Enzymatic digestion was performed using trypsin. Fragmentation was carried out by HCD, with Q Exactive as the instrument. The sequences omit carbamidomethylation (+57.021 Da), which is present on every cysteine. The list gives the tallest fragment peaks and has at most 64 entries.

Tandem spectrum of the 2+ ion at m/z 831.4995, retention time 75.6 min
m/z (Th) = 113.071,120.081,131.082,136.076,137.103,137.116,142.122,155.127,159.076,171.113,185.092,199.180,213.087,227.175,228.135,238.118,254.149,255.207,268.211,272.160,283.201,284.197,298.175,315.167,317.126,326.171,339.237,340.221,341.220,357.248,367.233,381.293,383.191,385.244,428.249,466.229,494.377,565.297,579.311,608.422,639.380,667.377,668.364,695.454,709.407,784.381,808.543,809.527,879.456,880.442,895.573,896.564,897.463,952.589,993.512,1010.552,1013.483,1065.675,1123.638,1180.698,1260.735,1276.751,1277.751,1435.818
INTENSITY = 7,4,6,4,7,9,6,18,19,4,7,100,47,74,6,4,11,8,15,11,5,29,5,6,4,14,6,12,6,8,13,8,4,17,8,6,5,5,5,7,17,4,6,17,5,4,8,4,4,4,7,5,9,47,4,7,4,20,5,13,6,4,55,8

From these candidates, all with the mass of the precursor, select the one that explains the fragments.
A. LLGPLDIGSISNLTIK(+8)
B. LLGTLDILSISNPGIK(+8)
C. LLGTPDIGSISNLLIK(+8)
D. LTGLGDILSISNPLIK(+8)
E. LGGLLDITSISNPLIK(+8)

C - LLGTPDIGSISNLLIK(+8). Looking at matched b and y ions, we get 5 for A, 8 for B, 17 for C, 7 for D and 6 for E.

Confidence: 0.99
Explained peaks:
| m/z | ion |
|---|---|
| 199.180 | a2 |
| 227.175 | b2 |
| 1277.751 | y12 |
| 952.589 | y9 |
| 213.087 | int(PD) |
| 284.197 | b3 |
| 1065.675 | y10 |
| 159.076 | int(GT) |
| 155.127 | y1 |
| 639.380 | y12(2+) |
| 695.454 | y6 |
| 385.244 | b4 |
| 268.211 | y2 |
| 326.171 | int(PDI) |
| 367.233 | b4-H2O |
| 1180.698 | y11 |
| 254.149 | int(LGT-H2O) |
| 272.160 | int(LGT) |
| 137.116 | y1-H2O |
| 1435.818 | y14 |
| 381.293 | y3 |
| 357.248 | a4 |
| 808.543 | y7 |
| 428.249 | int(ISNL) |
| 895.573 | y8 |
| 185.092 | int(PD-CO) |
| 608.422 | y5 |
| 1260.735 | y12-NH3 |
| 341.220 | int(NLL) |
| 315.167 | int(ISN) |
| 131.082 | int(GT-CO) |
| 228.135 | int(NL) |
| 494.377 | y4 |
| 579.311 | b6-H2O |
| 709.407 | y14-H2O(2+) |
| 171.113 | int(LG) |
| 383.191 | int(PDIG) |